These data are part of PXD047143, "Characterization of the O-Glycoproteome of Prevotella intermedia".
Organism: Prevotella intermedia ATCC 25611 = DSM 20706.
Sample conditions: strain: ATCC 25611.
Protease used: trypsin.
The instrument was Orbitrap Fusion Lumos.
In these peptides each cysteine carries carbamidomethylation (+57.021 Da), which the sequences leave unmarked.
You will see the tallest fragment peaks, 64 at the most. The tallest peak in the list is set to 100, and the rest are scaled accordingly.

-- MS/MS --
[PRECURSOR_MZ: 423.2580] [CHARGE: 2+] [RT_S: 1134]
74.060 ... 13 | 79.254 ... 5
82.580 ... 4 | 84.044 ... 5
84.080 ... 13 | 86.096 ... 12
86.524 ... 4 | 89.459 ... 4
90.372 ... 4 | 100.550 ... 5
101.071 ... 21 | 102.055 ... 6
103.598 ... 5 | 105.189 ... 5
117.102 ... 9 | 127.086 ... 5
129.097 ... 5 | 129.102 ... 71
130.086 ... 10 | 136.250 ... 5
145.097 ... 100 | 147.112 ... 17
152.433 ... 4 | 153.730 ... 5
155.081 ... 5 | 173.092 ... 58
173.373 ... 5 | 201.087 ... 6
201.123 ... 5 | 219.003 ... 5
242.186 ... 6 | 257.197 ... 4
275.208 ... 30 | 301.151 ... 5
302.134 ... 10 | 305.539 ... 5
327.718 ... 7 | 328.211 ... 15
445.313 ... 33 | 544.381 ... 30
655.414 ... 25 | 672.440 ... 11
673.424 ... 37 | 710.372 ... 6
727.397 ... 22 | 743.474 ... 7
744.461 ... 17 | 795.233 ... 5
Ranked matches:
- TAQ(+0.98)VGLKK (prob. 0.99)
Formula: C37H68N10O12
Monoisotopic mass: 844.5018 Da
Error: -0.4 ppm
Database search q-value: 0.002
Precursor neutral mass: 844.501 Da
Annotation: a1 = 74.060; immonium K-NH3 = 84.080; immonium L/I = 86.096; y1-H2O = 129.102; y1-NH3 = 130.086; a2 = 145.097; y1 = 147.112; b2-H2O = 155.081; b2 = 173.092; AQ(+0.98) internal = 201.087; LK internal = 242.186; y2-H2O = 257.197; y2 = 275.208; b3 = 302.134; y4 = 445.313; y5 = 544.381; y6 = 673.424; y7 = 744.461